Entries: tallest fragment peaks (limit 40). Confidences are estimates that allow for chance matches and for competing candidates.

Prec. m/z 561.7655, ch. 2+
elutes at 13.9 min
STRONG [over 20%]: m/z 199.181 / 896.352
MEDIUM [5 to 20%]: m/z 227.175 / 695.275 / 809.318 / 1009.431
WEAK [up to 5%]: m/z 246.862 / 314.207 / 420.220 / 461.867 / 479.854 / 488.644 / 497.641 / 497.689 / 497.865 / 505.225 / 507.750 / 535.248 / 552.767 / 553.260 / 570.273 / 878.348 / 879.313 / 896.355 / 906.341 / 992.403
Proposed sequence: IISNC(cam)DGSTR (confidence 99%)
Modified residues: carbamidomethylation on C5; Chemical formula: C43H75N15O18S; Theoretical neutral mass: 1121.5135 Da; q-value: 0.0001; Source protein: non-reducing end alpha-L-arabinofuranosidase (CEY00_Acc02021, A0A2R6RY09); Residues: 407-416; Organism: Actinidia chinensis; Observed mass: 1121.516 Da; Stretches of unproven order: G7-R10
Peak annotations: 199.181 [a2]; 227.175 [b2]; 314.207 [b3]; 420.220 [y4]; 505.225 [y9^2]; 535.248 [y5]; 570.273 [b5-H2O]; 695.275 [y6]; 809.318 [y7]; 878.348 [y8-H2O]; 879.313 [y8-NH3]; 896.352 [y8]; 992.403 [y9-NH3]; 1009.431 [y9]

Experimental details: The material is from Actinidia chinensis. EVs pelleted by ultracentrifugation (100000 g) from germination medium, lysed in RIPA, S-trap trypsin digestion, RP-HPLC (C18 microflow) on TripleTOF 6600+, data-dependent acquisition (Top 30). Sample details: material: extracellular vesicles from pollen; treatment: germinated pollen; medium: germination medium (10% sucrose, boric acid, calcium nitrate). Digestion enzyme: trypsin. The instrument used was TripleTOF 6600.